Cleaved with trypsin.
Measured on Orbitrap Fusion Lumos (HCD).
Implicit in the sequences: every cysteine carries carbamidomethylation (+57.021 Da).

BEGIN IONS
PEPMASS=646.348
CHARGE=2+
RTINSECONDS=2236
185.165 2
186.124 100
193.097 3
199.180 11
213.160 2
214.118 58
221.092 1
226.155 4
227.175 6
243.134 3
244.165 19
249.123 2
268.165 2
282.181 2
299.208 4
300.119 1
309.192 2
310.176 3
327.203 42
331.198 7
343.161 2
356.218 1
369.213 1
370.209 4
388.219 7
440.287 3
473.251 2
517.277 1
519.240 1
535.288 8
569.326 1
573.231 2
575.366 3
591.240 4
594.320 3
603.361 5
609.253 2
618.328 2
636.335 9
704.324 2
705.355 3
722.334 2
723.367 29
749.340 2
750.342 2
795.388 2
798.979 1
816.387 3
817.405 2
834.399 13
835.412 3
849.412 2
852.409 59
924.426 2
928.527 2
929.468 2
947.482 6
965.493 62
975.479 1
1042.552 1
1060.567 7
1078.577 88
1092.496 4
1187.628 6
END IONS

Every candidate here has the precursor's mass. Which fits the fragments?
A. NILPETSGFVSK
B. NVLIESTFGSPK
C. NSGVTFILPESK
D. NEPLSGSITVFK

Candidate B: NVLIESTFGSPK. Matched b and y fragment ions: 0 for A, 13 for B, 0 for C and 0 for D.

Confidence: 99%
Identified fragments: internal-VL-28 at 185.165, a2 at 186.124, internal-LI-28 at 199.180, internal-VL at 213.160, b2 at 214.118, y2-18 at 226.155, internal-LI at 227.175, internal-IE at 243.134, y2 at 244.165, internal-TF at 249.123, a3 at 299.208, b3-18 at 309.192, b3-17 at 310.176, b3 at 327.203, y3 at 331.198, internal-LIE at 356.218, y4-18 at 370.209, y4 at 388.219, b4 at 440.287, y5-18 at 517.277, y5 at 535.288, b5 at 569.326, y6-18 at 618.328, y6 at 636.335, y7-18 at 705.355, y7 at 723.367, y8-18 at 834.399, y8 at 852.409, y9-18 at 947.482, y9 at 965.493, y10-18 at 1060.567, y10 at 1078.577